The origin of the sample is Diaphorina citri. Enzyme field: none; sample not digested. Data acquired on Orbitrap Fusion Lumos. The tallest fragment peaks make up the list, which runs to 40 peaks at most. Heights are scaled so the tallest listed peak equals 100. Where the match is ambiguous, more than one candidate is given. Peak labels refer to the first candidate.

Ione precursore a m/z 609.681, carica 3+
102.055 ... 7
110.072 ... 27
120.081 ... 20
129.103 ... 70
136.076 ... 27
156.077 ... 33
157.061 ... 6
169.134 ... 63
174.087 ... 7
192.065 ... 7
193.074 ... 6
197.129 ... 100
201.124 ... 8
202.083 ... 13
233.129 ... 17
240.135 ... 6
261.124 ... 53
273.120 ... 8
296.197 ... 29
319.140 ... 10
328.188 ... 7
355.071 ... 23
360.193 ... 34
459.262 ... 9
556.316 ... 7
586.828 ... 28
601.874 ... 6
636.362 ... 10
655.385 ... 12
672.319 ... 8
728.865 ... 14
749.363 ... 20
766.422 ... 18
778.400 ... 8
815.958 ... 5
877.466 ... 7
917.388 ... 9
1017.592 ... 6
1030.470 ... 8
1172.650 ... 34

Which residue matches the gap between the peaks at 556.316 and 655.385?
Measured gap 99.069 versus residue mass 99.068: a match to valine (V).

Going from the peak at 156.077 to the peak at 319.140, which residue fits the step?
A difference of 163.063 is observed; it matches tyrosine (Y), residue mass 163.063.

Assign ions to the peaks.
y1+	156.077
y2+	319.140
y6+	749.363
y7+	877.466
y10+	1172.650
y10++	586.828
y11++	636.362
y13++	766.422
y14++	815.958
b2+	197.129
b3+	296.197
b5+	556.316
b6+	655.385
a2+	169.134
int. PY-CO	233.129
int. PY	261.124
int. VPY	360.193
int. VVPY	459.262
imm. H	110.072
imm. Y	136.076

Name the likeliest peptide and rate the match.
PVVPYVPVVKPVAYYH
Certainty: secure, 99%

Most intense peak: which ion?
m/z 197.129 = b2+; the first 2 residues (PV), charge 1+.

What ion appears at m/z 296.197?
m/z 296.197 = b3+; the first 3 residues (PVV), charge 1+.